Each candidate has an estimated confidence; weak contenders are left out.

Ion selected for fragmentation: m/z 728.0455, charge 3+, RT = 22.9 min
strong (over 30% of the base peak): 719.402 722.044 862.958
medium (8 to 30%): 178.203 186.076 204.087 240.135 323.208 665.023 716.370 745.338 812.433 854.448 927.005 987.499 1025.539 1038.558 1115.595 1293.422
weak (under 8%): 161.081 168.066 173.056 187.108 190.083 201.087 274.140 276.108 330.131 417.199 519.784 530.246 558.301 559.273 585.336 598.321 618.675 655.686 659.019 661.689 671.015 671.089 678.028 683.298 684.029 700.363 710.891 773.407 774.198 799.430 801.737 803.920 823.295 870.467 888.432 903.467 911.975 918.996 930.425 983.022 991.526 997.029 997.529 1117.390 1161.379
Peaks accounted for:
190.083,y_2
773.407,y_7
888.432,y_8
987.499,y_9
1115.595,y_10
558.301,y_10^2
719.402,y_13^2
812.433,y_15^2
862.958,y_16^2
927.005,y_17^2
991.526,y_18^2
201.087,b_2
330.131,b_3
559.273,b_5
745.338,b_7
598.321,b_11^2
911.975,b_16^2
997.029,b_18^2
1025.539,b_19^2
173.056,y_2-NH3
710.891,y_13-NH3^2
803.920,y_15-NH3^2
854.448,y_16-NH3^2
983.022,y_18-NH3^2
903.467,b_16-NH3^2
722.044,precursor-H2O^3
323.208,PPK internal
997.529,b_18^2+i
Hits:
* EAEKTGEPPKKVDRWAGLGN (prob. 99%)
Mods: none | Formula: C95H152N28O31 | Theoretical neutral mass: 2181.1178 Da | Mass error: -1.4 ppm | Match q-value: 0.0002 | From protein: Ribulose bisphosphate carboxylase/oxygenase activase, chloroplastic (LOC112292188, A0A2K1JCZ6) | Species: Physcomitrium patens | Measured neutral mass: 2181.115 Da

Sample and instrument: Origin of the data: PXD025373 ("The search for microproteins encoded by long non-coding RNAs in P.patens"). The sample was taken from Physcomitrium patens. Peptidomic mass spectrometry of the moss Physcomitrella patens was used to validate translation of small open reading frames predicted in long non-coding RNAs. Sample details: material: gametophore; extract: endogenous peptides. No enzymatic digestion preceded the measurement of these peptides. Instrument and fragmentation method: Q Exactive HF, HCD.